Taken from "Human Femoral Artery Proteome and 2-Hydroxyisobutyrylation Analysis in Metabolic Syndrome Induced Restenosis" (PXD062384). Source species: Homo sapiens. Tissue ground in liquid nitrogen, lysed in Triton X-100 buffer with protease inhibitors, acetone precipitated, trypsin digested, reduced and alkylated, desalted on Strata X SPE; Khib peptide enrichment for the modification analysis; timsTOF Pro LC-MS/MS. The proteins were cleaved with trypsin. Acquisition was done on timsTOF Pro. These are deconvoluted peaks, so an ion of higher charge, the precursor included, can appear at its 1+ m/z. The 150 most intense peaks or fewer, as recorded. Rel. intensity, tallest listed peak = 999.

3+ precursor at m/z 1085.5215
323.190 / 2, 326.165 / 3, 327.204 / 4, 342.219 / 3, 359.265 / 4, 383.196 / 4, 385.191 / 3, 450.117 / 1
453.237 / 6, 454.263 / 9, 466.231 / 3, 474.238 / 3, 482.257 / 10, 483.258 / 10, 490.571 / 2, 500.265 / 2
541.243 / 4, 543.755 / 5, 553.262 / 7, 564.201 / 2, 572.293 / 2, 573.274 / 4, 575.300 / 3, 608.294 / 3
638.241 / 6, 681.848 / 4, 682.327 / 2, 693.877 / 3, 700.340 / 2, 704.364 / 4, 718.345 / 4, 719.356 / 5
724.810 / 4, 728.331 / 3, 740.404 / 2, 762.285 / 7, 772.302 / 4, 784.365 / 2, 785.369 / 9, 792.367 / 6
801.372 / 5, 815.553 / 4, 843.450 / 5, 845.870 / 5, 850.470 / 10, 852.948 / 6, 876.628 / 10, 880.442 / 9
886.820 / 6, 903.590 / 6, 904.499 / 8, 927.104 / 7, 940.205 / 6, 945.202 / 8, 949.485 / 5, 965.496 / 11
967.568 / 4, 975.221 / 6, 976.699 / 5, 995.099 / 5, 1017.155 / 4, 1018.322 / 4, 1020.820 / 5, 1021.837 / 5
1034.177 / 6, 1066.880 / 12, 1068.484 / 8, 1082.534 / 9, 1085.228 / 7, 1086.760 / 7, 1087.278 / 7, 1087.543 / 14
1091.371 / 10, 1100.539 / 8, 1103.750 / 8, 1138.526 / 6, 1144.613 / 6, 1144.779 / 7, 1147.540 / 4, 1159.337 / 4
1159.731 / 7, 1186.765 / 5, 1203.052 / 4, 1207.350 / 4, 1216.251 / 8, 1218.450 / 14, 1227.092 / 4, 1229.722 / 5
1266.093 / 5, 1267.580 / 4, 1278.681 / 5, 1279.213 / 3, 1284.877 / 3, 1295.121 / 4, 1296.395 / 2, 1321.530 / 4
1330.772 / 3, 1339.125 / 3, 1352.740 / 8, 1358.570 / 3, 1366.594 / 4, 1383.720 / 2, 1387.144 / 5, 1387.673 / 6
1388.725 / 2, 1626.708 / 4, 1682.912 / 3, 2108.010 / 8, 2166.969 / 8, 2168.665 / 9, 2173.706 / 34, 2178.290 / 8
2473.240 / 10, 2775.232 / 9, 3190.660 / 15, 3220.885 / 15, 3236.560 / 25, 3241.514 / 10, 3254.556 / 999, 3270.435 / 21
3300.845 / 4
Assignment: VPDGLPSALEQLYMEHNNVYTVPDSYFR
Posterior probability: 0.60
Interpreted peaks: [(454.26, "a5"), (482.26, "b5"), (572.29, "y4"), (784.37, "y6"), (850.47, "b9"), (1138.53, "y18 2+"), (1147.54, "y9"), (1203.05, "y19 2+"), (1227.09, "b22-H2O 2+"), (1295.12, "y21 2+"), (1383.72, "b13"), (1387.14, "y23 2+"), (2108.01, "b19"), (3254.56, "precursor")]